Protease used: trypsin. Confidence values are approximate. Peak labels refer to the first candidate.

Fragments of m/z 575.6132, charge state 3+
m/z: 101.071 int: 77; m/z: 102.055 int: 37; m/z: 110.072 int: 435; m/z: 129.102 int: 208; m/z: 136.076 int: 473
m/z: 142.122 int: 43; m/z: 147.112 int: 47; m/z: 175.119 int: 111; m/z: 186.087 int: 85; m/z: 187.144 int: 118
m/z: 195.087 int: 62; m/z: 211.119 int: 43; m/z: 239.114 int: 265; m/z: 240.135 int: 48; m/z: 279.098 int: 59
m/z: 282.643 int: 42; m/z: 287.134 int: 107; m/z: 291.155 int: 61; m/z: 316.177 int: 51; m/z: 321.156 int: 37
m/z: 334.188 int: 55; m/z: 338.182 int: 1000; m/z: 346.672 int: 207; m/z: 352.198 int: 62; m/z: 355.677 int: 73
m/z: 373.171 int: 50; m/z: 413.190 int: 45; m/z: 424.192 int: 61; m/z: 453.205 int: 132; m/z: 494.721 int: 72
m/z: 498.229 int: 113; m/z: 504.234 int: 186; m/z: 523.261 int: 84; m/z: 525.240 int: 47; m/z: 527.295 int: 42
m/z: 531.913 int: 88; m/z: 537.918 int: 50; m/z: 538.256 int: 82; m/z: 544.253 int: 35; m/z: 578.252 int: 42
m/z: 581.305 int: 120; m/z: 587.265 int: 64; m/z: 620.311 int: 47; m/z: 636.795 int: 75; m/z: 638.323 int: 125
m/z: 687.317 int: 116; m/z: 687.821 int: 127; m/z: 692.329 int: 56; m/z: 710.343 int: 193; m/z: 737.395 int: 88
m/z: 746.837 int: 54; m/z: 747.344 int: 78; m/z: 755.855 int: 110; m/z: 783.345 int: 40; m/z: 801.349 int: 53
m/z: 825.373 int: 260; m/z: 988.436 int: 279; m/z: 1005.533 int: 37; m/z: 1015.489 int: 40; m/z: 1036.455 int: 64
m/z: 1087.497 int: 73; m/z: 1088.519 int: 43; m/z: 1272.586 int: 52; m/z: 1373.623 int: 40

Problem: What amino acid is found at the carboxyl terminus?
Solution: R (arginine).

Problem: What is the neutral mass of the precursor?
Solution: The neutral mass is 1723.818 Da, from (m/z − 1.00728) × 3.

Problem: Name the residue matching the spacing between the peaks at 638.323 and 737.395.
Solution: Between the peaks lies a gap of 99.072, matching valine (V), for which the residue mass is 99.068.

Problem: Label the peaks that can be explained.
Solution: y(1) +R at 175.119; y(2) +Y at 338.182; y(3) +D at 453.205; y(4) +K at 581.305; y(4)^2+ at 291.155; y(5) +E at 710.343; y(5)^2+ at 355.677; y(6) +D at 825.373; y(6)^2+ at 413.190; y(7) +Y at 988.436; y(7)^2+ at 494.721; y(8) +V at 1087.497; y(8)^2+ at 544.253; y(10) +GQ at 1272.586; y(10)^2+ at 636.795; y(11) +T at 1373.623; y(11)^2+ at 687.317; y(12)^2+ +H at 755.855; y(12)^3+ at 504.234; y(13)^3+ +T at 537.918; b(3) +ITH at 352.198; b(6) +TGQ at 638.323; b(7) +V at 737.395; b(9) +YD at 1015.489; y(2)-17 at 321.156; y(4)-17^2+ at 282.643; y(5)-18 at 692.329; y(5)-18^2+ at 346.672; y(12)-18^2+ at 746.837; y(12)-17^2+ at 747.344; b(3)-18 at 334.188; b(6)-18 at 620.311; a(2) at 187.144; internal GQ at 186.087; internal TH-28 at 211.119; internal TH at 239.114; internal YD at 279.098; internal TGQ at 287.134; internal DEK at 373.171; internal HTGQ at 424.192; Imm-Q at 101.071; Imm-E at 102.055; Imm-H at 110.072; Imm-Y at 136.076; y(13)^3+ isotope at 538.256; y(11)^2+ isotope at 687.821

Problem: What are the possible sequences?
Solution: ITHTGQVYDEKDYR (99%)